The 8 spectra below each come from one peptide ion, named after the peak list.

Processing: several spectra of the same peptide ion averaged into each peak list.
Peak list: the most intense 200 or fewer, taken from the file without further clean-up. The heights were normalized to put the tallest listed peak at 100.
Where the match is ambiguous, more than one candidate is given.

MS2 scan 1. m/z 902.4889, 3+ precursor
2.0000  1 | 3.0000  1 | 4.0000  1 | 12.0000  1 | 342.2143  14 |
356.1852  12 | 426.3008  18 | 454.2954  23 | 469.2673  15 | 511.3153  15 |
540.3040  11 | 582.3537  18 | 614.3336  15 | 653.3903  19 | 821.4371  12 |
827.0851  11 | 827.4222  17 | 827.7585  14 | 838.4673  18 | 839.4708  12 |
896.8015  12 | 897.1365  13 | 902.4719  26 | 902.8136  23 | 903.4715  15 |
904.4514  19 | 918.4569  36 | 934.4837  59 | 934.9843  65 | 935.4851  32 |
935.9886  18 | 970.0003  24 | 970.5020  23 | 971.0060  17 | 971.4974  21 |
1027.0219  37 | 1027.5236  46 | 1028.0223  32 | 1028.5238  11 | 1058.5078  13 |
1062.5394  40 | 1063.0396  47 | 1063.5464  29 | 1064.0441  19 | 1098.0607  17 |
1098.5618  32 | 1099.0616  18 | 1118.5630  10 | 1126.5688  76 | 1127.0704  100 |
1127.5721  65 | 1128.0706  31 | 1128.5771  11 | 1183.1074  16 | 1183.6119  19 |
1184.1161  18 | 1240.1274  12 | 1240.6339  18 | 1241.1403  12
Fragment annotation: 614.3336 y5, 1058.5078 y9, 934.4837 y17 2+, 970.0003 y18 2+ +A, 1027.0219 y19 2+ +N, 1062.5394 y20 2+ +A, 1098.0607 y21 2+ +A, 1126.5688 y22 2+ +G, 1183.1074 y23 2+ +I, 1240.1274 y24 2+ +N, 827.0851 y24 3+, 454.2954 b4, 511.3153 b5 +G, 582.3537 b6 +A, 653.3903 b7 +A, 838.4673 b9 +NA, 821.4371 b9-NH3, 426.3008 a4, 896.8015 p-NH3 3+, 902.4719 p 3+, 356.1852 int(NIGA), 827.4222 y24 3+ iso1, 827.7585 y24 3+ iso2, 839.4708 b9 iso1, 897.1365 p-NH3 3+ iso1, 902.8136 p 3+ iso1, 934.9843 y17 2+ iso1, 935.4851 y17 2+ iso2, 935.9886 y17 2+ iso3, 970.5020 y18 2+ iso1, 971.0060 y18 2+ iso2, 971.4974 y18 2+ iso3, 1027.5236 y19 2+ iso1, 1028.0223 y19 2+ iso2, 1028.5238 y19 2+ iso3, 1063.0396 y20 2+ iso1, 1063.5464 y20 2+ iso2, 1064.0441 y20 2+ iso3, 1098.5618 y21 2+ iso1, 1099.0616 y21 2+ iso2, 1127.0704 y22 2+ iso1, 1127.5721 y22 2+ iso2, 1128.0706 y22 2+ iso3, 1183.6119 y23 2+ iso1, 1184.1161 y23 2+ iso2, 1240.6339 y24 2+ iso1, 1241.1403 y24 2+ iso2
Proposed peptides: {"IINIGAANAPSQVLATLSGHYGPVWR": "90%"}
PTMs: none; Stretches of unproven order: P10-L17, S18-Y21, G22-R26

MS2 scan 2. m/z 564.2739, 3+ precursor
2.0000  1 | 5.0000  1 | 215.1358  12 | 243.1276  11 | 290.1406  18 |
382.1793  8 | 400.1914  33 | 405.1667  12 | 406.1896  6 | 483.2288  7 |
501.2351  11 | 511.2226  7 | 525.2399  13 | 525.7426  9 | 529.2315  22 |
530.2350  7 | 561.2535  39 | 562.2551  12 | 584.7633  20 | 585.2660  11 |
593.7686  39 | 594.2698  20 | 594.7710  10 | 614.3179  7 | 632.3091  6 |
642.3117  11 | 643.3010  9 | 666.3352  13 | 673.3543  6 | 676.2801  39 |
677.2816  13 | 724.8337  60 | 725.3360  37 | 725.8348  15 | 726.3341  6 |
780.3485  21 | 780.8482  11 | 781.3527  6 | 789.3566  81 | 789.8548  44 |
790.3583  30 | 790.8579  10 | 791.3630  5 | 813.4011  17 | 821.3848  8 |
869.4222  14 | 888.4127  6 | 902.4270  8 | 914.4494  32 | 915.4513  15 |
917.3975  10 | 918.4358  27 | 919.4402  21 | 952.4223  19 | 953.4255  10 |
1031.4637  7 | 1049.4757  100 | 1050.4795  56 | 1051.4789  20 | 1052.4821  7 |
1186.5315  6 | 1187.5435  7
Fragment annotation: 290.1406 y2 +DR, 405.1667 y3 +D, 561.2535 y5 +GV, 676.2801 y6 +D, 789.3566 y7 +L, 952.4223 y8 +Y, 1049.4757 y9 +P, 525.2399 y9 2+, 1186.5315 y10 +H, 593.7686 y10 2+, 643.3010 y11 2+ +V, 724.8337 y12 2+ +Y, 243.1276 b2 +LE, 406.1896 b3 +Y, 642.3117 b5 +VH, 902.4270 b7 +PY, 1187.5435 b10 +LDG, 1031.4637 y9-H2O, 584.7633 y10-H2O 2+, 780.3485 y13-H2O 2+, 215.1358 a2, 614.3179 a5, 400.1914 int(YVH), 529.2315 int(EYVH), 525.7426 y9 2+ iso1, 530.2350 int(EYVH) iso1, 562.2551 y5 iso1, 585.2660 y10-H2O 2+ iso1, 594.2698 y10 2+ iso1, 594.7710 y10 2+ iso2, 677.2816 y6 iso1, 725.3360 y12 2+ iso1, 725.8348 y12 2+ iso2, 726.3341 y12 2+ iso3, 780.8482 y13-H2O 2+ iso1, 781.3527 y13-H2O 2+ iso2, 790.3583 y7 iso1, 791.3630 y7 iso2, 953.4255 y8 iso1, 1050.4795 y9 iso1, 1051.4789 y9 iso2, 1052.4821 y9 iso3
Proposed peptides: {"LEYVHPYLDGVDDR": "99%"}
PTMs: none; Stretches of unproven order: L1-E2, D13-R14

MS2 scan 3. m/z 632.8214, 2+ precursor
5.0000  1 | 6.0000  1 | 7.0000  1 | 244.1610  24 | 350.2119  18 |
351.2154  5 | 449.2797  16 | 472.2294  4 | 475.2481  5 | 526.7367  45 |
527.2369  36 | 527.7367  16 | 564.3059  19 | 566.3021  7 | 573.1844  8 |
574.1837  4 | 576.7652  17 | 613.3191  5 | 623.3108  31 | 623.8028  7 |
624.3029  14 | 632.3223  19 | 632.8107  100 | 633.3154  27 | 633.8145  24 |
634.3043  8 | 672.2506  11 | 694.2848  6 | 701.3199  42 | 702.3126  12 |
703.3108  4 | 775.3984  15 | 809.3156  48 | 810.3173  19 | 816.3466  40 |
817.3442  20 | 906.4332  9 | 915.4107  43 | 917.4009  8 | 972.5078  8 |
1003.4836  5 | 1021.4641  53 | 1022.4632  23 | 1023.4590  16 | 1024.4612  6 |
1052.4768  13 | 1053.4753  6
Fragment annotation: 244.1610 y2 +PK, 701.3199 y6, 816.3466 y7 +D, 915.4107 y8 +V, 1052.4768 y9 +H, 526.7367 y9 2+, 350.2119 b3 +IVH, 449.2797 b4 +V, 564.3059 b5 +D, 775.3984 b7 +PN, 906.4332 b8 +M, 1021.4641 b9 +D, 623.8028 p-H2O 2+, 624.3029 p-NH3 2+, 632.8107 p 2+, 351.2154 b3 iso1, 527.2369 y9 2+ iso1, 527.7367 y9 2+ iso2, 633.3154 p 2+ iso1, 633.8145 p 2+ iso2, 702.3126 y6 iso1, 703.3108 y6 iso2, 817.3442 y7 iso1, 1022.4632 b9 iso1, 1023.4590 b9 iso2, 1024.4612 b9 iso3, 1053.4753 y9 iso1
Proposed peptides: {"IVHVDPNMDPK": "99%"}
PTMs: none; Stretches of unproven order: I1-V2, P6-N7, P10-K11

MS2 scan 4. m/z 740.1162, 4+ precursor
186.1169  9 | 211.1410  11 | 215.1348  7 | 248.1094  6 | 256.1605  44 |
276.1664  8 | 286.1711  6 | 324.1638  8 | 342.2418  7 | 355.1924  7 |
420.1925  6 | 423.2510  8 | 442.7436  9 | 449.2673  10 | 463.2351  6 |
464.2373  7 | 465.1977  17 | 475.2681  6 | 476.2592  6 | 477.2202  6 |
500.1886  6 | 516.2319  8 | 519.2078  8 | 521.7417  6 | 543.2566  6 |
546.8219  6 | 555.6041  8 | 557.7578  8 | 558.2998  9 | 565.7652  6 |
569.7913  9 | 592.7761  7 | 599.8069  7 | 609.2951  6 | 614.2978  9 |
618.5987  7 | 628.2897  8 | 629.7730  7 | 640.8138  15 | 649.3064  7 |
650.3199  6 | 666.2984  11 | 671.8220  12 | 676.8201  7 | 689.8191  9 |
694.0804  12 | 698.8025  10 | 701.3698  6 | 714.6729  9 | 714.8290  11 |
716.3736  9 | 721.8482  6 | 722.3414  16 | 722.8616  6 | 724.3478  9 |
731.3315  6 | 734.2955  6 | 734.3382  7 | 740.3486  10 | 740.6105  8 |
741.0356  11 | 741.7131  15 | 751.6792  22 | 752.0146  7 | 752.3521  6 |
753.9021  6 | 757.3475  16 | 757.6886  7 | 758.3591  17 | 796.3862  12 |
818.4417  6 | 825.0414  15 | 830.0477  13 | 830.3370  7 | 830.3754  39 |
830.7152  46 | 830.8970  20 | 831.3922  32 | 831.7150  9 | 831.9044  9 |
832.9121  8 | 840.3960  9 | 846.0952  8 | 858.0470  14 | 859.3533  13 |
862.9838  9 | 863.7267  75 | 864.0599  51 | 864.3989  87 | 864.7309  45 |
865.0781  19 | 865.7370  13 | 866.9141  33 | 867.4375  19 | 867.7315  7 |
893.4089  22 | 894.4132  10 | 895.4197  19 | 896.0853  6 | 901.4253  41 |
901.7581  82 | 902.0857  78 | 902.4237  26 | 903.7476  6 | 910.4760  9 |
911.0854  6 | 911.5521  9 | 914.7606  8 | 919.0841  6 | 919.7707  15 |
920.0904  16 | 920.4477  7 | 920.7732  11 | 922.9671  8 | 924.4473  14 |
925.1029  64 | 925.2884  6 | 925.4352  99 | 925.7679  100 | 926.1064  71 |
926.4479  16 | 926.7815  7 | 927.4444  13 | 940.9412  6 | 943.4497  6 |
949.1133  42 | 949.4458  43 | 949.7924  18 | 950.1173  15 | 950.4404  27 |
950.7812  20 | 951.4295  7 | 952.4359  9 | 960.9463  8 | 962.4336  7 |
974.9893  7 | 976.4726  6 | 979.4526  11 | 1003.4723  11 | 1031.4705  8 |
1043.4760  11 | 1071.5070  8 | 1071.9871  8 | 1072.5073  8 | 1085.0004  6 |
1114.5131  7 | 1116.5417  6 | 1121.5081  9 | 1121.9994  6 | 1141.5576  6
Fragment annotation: 463.2351 y3 +KC(cam)R, 893.4089 y7, 629.7730 y10 2+ +EVH, 420.1925 y10 3+, 721.8482 y12 2+ +LA, 830.8970 y14 2+ +AF, 922.9671 y16 2+ +LA, 1071.5070 y18 2+ +HC(cam), 714.6729 y18 3+, 757.3475 y19 3+ +Q, 830.0477 y21 3+ +SM, 863.7267 y22 3+ +T, 901.4253 y23 3+ +L, 925.1029 y24 3+ +A, 694.0804 y24 4+, 256.1605 b3 +LAA, 649.3064 b12 2+, 758.3591 b14 2+ +AF, 640.8138 b12-NH3 2+, 286.1711 int(ALT), 324.1638 int(VHS), 757.6886 y19 3+ iso1, 830.3754 y21 3+ iso1, 830.7152 y21 3+ iso2, 831.3922 y14 2+ iso1, 831.9044 y14 2+ iso2, 864.0599 y22 3+ iso1, 864.3989 y22 3+ iso2, 864.7309 y22 3+ iso3, 894.4132 y7 iso1, 901.7581 y23 3+ iso1, 902.0857 y23 3+ iso2, 902.4237 y23 3+ iso3, 925.4352 y24 3+ iso1, 925.7679 y24 3+ iso2, 926.1064 y24 3+ iso3
Proposed peptides: {"LAALTSMQHC(cam)LAAFLAEVHSEVDKC(cam)R": "90%"}
PTMs: carbamidomethylation on C10 and carbamidomethylation on C25; Stretches of unproven order: L1-A2, S6-M7, H9-C10, L11-A12, A13-F14, L15-A16, E17-H19, S20-D23, K24-R26

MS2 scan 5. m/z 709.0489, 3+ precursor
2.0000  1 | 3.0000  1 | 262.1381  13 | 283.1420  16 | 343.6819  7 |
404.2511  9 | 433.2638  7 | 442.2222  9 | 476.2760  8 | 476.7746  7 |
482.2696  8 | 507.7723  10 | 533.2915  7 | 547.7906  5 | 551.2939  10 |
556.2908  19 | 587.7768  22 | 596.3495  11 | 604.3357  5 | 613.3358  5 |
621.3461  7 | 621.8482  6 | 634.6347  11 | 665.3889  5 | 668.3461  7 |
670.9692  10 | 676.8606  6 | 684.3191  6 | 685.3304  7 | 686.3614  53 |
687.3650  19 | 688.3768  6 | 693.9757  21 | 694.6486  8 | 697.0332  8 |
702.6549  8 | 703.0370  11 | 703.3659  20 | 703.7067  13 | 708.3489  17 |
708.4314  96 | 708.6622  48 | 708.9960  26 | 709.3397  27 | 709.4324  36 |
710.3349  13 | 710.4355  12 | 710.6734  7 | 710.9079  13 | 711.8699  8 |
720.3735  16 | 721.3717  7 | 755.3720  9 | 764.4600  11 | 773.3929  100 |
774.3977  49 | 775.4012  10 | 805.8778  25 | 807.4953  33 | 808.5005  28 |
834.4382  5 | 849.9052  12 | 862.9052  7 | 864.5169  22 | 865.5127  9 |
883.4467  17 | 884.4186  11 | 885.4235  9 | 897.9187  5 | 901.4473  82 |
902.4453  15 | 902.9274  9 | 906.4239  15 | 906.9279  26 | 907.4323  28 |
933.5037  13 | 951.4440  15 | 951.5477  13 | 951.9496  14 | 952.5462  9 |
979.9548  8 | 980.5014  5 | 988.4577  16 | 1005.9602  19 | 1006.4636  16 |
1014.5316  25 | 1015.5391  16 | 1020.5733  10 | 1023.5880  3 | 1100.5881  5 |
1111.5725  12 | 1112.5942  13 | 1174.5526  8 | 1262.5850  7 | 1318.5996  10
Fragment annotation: 262.1381 y2 +DK, 686.3614 y6, 343.6819 y6 2+, 773.3929 y7 +S, 901.4473 y8 +Q, 1014.5316 y9 +L, 507.7723 y9 2+, 1174.5526 y10 +C(cam), 587.7768 y10 2+, 1318.5996 y12 +GS, 482.2696 b4, 807.4953 b7 +LIV, 404.2511 b7 2+, 864.5169 b8 +G, 951.5477 b9 +S, 476.2760 b9 2+, 1111.5725 b10 +C(cam), 556.2908 b10 2+, 676.8606 b12 2+ +LQ, 720.3735 b13 2+ +S, 668.3461 y6-H2O, 755.3720 y7-H2O, 883.4467 y8-H2O, 884.4186 y8-NH3, 442.2222 y8-H2O 2+, 711.8699 b13-NH3 2+, 703.0370 p-H2O 3+, 703.3659 p-NH3 3+, 476.7746 b9 2+ iso1, 687.3650 y6 iso1, 688.3768 y6 iso2, 703.7067 p-NH3 3+ iso1, 774.3977 y7 iso1, 775.4012 y7 iso2, 808.5005 b7 iso1, 865.5127 b8 iso1, 885.4235 y8-NH3 iso1, 902.4453 y8 iso1, 952.5462 b9 iso1, 1015.5391 y9 iso1, 1112.5942 b10 iso1
Proposed peptides: {"IRPDLIVGSC(cam)LQSPLDVDK": "99%"}
PTMs: carbamidomethylation on C10; Stretches of unproven order: I1-D4, L5-V7, P14-V17, D18-K19

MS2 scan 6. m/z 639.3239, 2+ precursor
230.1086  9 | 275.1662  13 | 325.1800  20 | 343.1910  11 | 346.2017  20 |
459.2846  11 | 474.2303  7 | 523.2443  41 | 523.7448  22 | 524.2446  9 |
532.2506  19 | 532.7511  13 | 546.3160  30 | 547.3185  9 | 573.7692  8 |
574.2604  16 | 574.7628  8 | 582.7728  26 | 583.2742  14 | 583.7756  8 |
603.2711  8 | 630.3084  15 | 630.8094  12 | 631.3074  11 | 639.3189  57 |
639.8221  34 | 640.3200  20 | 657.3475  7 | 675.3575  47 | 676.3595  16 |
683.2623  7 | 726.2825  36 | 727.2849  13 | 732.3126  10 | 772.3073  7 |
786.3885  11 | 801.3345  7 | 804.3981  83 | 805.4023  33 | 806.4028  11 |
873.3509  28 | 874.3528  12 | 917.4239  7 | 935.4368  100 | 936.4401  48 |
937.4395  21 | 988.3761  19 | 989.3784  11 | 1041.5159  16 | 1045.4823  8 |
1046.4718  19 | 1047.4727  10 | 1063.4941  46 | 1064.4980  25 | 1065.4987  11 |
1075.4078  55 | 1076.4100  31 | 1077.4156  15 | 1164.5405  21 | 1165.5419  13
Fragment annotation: 275.1662 y3 +AGK, 346.2017 y4 +A, 459.2846 y5 +L, 546.3160 y6 +S, 675.3575 y7 +E, 804.3981 y8 +E, 935.4368 y9 +M, 1063.4941 y10 +Q, 532.2506 y10 2+, 1164.5405 y11 +T, 582.7728 y11 2+, 343.1910 b3 +ITQ, 474.2303 b4 +M, 603.2711 b5 +E, 732.3126 b6 +E, 657.3475 y7-H2O, 786.3885 y8-H2O, 917.4239 y9-H2O, 1045.4823 y10-H2O, 1046.4718 y10-NH3, 523.2443 y10-H2O 2+, 573.7692 y11-H2O 2+, 574.2604 y11-NH3 2+, 325.1800 b3-H2O, 801.3345 b7-H2O, 630.3084 p-H2O 2+, 639.3189 p 2+, 230.1086 int(TQ), 523.7448 y10-H2O 2+ iso1, 524.2446 y10-H2O 2+ iso2, 532.7511 y10 2+ iso1, 547.3185 y6 iso1, 574.7628 y11-NH3 2+ iso1, 583.2742 y11 2+ iso1, 583.7756 y11 2+ iso2, 630.8094 p-H2O 2+ iso1, 631.3074 p-H2O 2+ iso2, 639.8221 p 2+ iso1, 640.3200 p 2+ iso2, 676.3595 y7 iso1, 805.4023 y8 iso1, 806.4028 y8 iso2, 936.4401 y9 iso1, 937.4395 y9 iso2, 1047.4727 y10-NH3 iso1, 1064.4980 y10 iso1, 1065.4987 y10 iso2, 1165.5419 y11 iso1
Proposed peptides: {"ITQMEESLAAGK": "99%"}
PTMs: none; Stretches of unproven order: A10-K12

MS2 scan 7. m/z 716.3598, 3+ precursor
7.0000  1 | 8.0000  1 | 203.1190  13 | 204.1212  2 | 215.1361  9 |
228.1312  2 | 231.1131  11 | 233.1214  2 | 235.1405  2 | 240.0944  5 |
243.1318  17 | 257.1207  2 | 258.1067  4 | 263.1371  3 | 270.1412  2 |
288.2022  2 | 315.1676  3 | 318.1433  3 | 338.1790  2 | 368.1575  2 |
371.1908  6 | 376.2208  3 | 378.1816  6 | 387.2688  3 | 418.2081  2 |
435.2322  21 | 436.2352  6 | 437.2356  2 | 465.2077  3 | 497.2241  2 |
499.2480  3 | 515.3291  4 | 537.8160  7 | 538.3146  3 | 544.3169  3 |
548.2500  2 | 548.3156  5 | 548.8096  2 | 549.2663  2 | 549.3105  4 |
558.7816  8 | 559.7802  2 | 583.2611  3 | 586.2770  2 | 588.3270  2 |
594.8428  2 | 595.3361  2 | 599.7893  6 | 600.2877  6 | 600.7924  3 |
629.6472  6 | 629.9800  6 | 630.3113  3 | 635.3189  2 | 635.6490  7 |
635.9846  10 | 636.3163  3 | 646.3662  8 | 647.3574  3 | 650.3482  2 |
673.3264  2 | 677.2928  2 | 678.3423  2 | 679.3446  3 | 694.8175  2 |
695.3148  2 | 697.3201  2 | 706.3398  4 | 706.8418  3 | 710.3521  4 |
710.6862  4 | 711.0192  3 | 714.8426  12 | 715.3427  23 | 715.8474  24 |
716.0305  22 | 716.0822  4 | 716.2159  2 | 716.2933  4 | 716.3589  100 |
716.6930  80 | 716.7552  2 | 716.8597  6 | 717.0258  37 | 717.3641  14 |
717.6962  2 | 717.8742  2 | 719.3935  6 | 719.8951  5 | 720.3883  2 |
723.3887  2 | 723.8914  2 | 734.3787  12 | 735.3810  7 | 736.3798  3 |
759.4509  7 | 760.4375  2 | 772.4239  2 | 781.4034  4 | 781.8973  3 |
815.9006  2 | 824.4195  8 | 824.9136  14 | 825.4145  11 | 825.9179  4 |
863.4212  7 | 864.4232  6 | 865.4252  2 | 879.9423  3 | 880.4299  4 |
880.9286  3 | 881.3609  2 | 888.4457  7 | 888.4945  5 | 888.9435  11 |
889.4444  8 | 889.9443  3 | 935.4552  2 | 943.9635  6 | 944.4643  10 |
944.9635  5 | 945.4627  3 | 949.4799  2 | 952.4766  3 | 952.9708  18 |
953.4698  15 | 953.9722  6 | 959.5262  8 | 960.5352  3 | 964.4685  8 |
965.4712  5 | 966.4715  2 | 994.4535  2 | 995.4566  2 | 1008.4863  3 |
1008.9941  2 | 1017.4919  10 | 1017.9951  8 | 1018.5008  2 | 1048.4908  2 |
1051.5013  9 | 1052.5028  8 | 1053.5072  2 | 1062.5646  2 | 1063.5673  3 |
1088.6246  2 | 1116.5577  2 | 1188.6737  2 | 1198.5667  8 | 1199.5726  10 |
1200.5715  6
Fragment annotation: 288.2022 y2 +LR, 387.2688 y3 +V, 515.3291 y4 +Q, 646.3662 y5 +M, 759.4509 y6 +I, 888.4945 y7 +E, 959.5262 y8 +A, 544.3169 y9 2+ +K, 1188.6737 y10 +T, 594.8428 y10 2+, 781.4034 y13 2+ +DEQ(deam), 824.9136 y14 2+ +S, 888.9435 y15 2+ +Q, 952.9708 y16 2+ +Q, 635.6490 y16 3+, 1017.4919 y17 2+ +E, 243.1318 b2 +IE, 371.1908 b3 +Q, 499.2480 b4 +Q, 586.2770 b5 +S, 694.8175 b12 2+, 650.3482 y11-H2O 2+, 815.9006 y14-H2O 2+, 879.9423 y15-H2O 2+, 880.4299 y15-NH3 2+, 943.9635 y16-H2O 2+, 944.4643 y16-NH3 2+, 1008.4863 y17-H2O 2+, 215.1361 a2, 710.3521 p-H2O 3+, 716.3589 p 3+, 595.3361 y10 2+ iso1, 635.9846 y16 3+ iso1, 636.3163 y16 3+ iso2, 695.3148 b12 2+ iso1, 710.6862 p-H2O 3+ iso1, 711.0192 p-H2O 3+ iso2, 716.6930 p 3+ iso1, 717.0258 p 3+ iso2, 717.3641 p 3+ iso3, 781.8973 y13 2+ iso1, 825.4145 y14 2+ iso1, 825.9179 y14 2+ iso2, 880.9286 y15-NH3 2+ iso1, 889.4444 y15 2+ iso1, 889.9443 y15 2+ iso2, 944.9635 y16-NH3 2+ iso1, 945.4627 y16-NH3 2+ iso2, 953.4698 y16 2+ iso1, 953.9722 y16 2+ iso2, 960.5352 y8 iso1, 1008.9941 y17-H2O 2+ iso1, 1017.9951 y17 2+ iso1, 1018.5008 y17 2+ iso2
Proposed peptides: {"IEQQSDEQ(deam)TKAEIMQVLR": "95%"}
PTMs: deamidation on Q8; Protein: Polyamine oxidase 1 (MPAO1, O64411); Stretches of unproven order: D6-Q8, L17-R18

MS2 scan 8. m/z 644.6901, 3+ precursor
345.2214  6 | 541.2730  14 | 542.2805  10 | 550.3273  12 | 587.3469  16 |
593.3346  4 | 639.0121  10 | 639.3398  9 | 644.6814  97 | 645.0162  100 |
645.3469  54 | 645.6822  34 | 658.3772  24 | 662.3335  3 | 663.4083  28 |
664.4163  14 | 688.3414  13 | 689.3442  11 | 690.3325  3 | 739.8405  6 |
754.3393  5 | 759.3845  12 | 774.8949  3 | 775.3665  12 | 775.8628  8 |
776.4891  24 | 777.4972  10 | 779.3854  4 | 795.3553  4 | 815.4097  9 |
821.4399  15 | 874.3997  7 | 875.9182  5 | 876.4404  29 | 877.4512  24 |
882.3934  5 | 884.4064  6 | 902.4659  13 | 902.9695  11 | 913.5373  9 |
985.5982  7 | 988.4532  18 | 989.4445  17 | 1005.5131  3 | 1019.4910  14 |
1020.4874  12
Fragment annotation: 550.3273 y4, 663.4083 y5 +L, 776.4891 y6 +L, 913.5373 y7 +H, 902.4659 y15 2+, 1019.4910 b9, 639.0121 p-NH3 3+, 644.6814 p 3+, 639.3398 p-NH3 3+ iso1, 645.0162 p 3+ iso1, 645.3469 p 3+ iso2, 645.6822 p 3+ iso3, 664.4163 y5 iso1, 777.4972 y6 iso1, 902.9695 y15 2+ iso1, 1020.4874 b9 iso1
Proposed peptides: {"KSC(cam)QTVLMAHLLYLVR": "90%"}
PTMs: carbamidomethylation on C3; Stretches of unproven order: S2-A9, Y13-R16

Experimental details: In terms of species, the sample is from Zea mays. Peptides were fragmented with CID.